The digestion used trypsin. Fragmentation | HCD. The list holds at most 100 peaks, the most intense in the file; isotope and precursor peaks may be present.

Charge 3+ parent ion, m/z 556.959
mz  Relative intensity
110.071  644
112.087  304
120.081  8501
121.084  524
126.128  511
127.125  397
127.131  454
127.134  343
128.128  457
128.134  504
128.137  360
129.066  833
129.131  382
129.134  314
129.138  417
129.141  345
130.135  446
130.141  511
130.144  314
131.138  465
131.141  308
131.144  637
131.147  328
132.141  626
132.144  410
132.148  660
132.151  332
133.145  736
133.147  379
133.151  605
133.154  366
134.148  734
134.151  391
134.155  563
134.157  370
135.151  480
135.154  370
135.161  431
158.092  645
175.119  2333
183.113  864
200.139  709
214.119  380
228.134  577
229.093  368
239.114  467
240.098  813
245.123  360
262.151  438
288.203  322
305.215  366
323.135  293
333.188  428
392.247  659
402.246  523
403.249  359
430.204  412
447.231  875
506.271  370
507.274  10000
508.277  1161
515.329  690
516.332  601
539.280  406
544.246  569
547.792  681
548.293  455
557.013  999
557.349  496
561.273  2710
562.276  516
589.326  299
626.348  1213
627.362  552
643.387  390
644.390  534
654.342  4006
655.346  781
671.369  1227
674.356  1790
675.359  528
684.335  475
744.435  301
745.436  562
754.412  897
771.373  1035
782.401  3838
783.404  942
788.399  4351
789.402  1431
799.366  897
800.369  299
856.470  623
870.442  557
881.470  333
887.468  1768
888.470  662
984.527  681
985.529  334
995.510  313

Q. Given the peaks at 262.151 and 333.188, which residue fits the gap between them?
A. The spacing of 71.037 matches alanine (A), whose residue mass is 71.037.

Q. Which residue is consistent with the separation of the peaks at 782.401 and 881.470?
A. Between the peaks lies a gap of 99.069, matching valine (V), for which the residue mass is 99.068.

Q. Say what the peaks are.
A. R-NH3 immonium = 112.09, F immonium = 120.08, F immonium isotope = 121.08, reporter = 126.13, reporter = 127.13, reporter = 127.13, reporter = 127.13, reporter = 128.13, reporter = 128.13, reporter = 128.14, reporter = 129.13, reporter = 129.13, reporter = 129.14, reporter = 129.14, reporter = 130.14, reporter = 130.14, reporter = 130.14, reporter = 131.14, reporter = 131.14, reporter = 131.14, reporter = 131.15, reporter = 132.14, reporter = 132.14, reporter = 132.15, reporter = 132.15, reporter = 133.15, reporter = 133.15, reporter = 133.15, reporter = 133.15, reporter = 134.15, reporter = 134.15, reporter = 134.16, reporter = 134.16, reporter = 135.15, reporter = 135.15, reporter = 135.16, y1-NH3+ = 158.09, y1+ = 175.12, internal-QV-CO = 200.14, internal-VN = 214.12, internal-QV = 228.13, internal-NN = 229.09, y2-NH3+ = 245.12, y2+ = 262.15, whole tag = 305.22, y3+ = 333.19, b1+ = 392.25, y4-NH3+ = 430.20, y4+ = 447.23, b2+ = 507.27, b2+ isotope = 508.28, y5-NH3+ = 544.25, y5+ = 561.27, y5+ isotope = 562.28, a3+ = 626.35, b3+ = 654.34, b3+ isotope = 655.35, y6+ = 674.36, y6+ isotope = 675.36, y7-NH3+ = 771.37, b4+ = 782.40, b4+ isotope = 783.40, y7+ = 788.40, y7+ isotope = 789.40, y8-NH3+ = 870.44, b5+ = 881.47, y8+ = 887.47, y8+ isotope = 888.47, b6+ = 995.51

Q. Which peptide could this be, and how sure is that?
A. [TMTpro]-SDFQVNLNNASR
Confidence: 99%
Other possibilities: -

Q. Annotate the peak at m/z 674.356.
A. Ion: y6+. m/z: 674.356. Corresponds to the last 6 residues (LNNASR), charge 1+.

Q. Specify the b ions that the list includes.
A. b1, b2, b3, b4, b5 and b6.

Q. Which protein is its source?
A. Catenin delta-1 (CTNND1, O60716), residues 847 to 858.